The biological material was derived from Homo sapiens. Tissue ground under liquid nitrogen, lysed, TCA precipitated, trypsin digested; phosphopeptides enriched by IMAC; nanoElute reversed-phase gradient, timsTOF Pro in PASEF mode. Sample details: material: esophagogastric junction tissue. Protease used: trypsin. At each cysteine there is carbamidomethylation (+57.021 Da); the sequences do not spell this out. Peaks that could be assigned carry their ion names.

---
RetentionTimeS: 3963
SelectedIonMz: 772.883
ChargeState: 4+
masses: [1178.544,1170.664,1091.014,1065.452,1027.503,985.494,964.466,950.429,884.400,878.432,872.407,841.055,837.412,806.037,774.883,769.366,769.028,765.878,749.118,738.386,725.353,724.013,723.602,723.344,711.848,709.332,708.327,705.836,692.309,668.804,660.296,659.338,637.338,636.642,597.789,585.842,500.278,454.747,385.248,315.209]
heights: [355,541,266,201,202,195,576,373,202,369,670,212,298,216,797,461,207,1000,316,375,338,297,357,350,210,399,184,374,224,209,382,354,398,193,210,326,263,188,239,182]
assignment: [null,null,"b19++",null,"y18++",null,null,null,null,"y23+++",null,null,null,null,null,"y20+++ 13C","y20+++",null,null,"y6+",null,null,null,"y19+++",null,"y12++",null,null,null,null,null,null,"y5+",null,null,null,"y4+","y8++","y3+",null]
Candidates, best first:
#1 VVAWLSQHNFPHGVVSFCDGLTHDPLR [0.90]
Elemental formula: C140H206N40O38S
Calculated monoisotopic mass: 3087.5137 Da
Cleavages seen: 10 of 26
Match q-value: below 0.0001
Protein: Membrane-associated phosphatidylinositol transfer protein 1 (PITPNM1, O00562)
Protein positions: 1076-1102
Species: Homo sapiens
Measured neutral mass: 3087.503 Da
Stretches of unproven order: V1-W4, L5-Q7, F10-V15, S16-D19, G20-L21, P25-R27